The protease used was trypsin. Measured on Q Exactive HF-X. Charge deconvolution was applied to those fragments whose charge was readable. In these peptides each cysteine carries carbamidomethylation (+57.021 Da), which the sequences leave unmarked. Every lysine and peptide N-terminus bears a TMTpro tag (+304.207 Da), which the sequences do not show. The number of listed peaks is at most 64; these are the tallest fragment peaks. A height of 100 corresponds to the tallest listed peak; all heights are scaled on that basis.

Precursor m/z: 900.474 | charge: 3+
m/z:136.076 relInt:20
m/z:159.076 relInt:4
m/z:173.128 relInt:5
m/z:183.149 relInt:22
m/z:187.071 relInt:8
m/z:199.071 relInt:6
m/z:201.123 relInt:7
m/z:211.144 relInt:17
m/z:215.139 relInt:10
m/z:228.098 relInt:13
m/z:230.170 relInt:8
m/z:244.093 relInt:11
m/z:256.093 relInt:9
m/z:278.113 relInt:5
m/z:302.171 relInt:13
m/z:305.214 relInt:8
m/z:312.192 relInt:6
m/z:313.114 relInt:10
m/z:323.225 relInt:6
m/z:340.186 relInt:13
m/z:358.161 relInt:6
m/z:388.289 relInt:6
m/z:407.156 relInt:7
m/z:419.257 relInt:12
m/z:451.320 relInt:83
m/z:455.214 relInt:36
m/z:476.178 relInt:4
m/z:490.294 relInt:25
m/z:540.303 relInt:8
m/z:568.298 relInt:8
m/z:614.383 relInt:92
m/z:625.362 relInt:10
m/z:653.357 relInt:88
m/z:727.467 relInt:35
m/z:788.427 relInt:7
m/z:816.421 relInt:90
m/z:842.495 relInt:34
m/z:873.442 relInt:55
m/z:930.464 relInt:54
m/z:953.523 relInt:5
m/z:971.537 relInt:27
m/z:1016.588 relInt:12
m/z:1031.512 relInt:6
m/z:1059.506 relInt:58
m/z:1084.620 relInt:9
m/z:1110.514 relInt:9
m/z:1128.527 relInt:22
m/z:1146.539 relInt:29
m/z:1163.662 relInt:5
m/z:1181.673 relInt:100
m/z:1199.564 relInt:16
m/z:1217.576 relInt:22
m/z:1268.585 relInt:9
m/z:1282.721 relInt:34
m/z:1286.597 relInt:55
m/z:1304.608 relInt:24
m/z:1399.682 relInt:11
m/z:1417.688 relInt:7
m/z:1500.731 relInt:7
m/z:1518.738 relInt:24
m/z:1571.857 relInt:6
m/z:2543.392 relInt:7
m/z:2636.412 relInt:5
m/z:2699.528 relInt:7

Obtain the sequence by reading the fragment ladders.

Given a precursor m/z of 900.474 and a charge of 3+, the neutral mass equals 2698.400 Da.

y ladder as read from the C-terminus, with water plus a proton (19.018) as the base:
y1 451.320: +432.302 = K(+304.21)
y2 614.383: +163.063 = Y
y3 727.467: +113.084 = L/I
y4 842.495: +115.028 = D
y5 971.537: +129.042 = E
y6 1084.620: +113.083 = L/I
y7 1181.673: +97.053 = P
y8 1282.721: +101.048 = T
What remains between the final y ion and the whole peptide (MH+)? 1416.69 = a gap, not read here

We read the b series from the N-terminus, starting from a proton (1.007):
b1 419.257: +418.250 = N with the terminal +304.21
b2 490.294: +71.037 = A
b3 653.357: +163.063 = Y
b4 816.421: +163.064 = Y
b5 873.442: +57.021 = G
b6 930.464: +57.022 = G
b7 1059.506: +129.042 = E
b8 1146.539: +87.033 = S
b9 1217.576: +71.037 = A
b10 1304.608: +87.032 = S
b11 1417.688: +113.080 = L/I
b12 1518.738: +101.050 = T

Record: peptide NAYYGGESASITPLEDLYK, matched; mass 2698.399 Da, calculated. The mass differences alone cannot distinguish L from I.

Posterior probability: 99%
What each peak is: y1 at 451.320 | y2 at 614.383 | y3 at 727.467 | y4 at 842.495 | y5 at 971.537 | y6 at 1084.620 | y7 at 1181.673 | y8 at 1282.721 | b1 at 419.257 | b2 at 490.294 | b3 at 653.357 | b4 at 816.421 | b5 at 873.442 | b6 at 930.464 | b7 at 1059.506 | b8 at 1146.539 | b9 at 1217.576 | b10 at 1304.608 | b11 at 1417.688 | b12 at 1518.738 | y5-H2O at 953.523 | y7-H2O at 1163.662 | b8-H2O at 1128.527 | b9-H2O at 1199.564 | b10-H2O at 1286.597 | b11-H2O at 1399.682 | b12-H2O at 1500.731 | a3 at 625.362 | a4 at 788.427 | a7 at 1031.512 | int. SA at 159.076 | int. SI-CO at 173.128 | int. PL-CO at 183.149 | int. GE at 187.071 | int. SI at 201.123 | int. PL at 211.144 | int. IT at 215.139 | int. GGE at 244.093 | int. YGG at 278.113 | int. SIT at 302.171 | int. ITP at 312.192 | int. PLE at 340.186 | int. LED at 358.161 | int. YGGE at 407.156 | int. PLED at 455.214 | int. PLEDL at 568.298 | Y immonium at 136.076 | cleaved tag at 305.214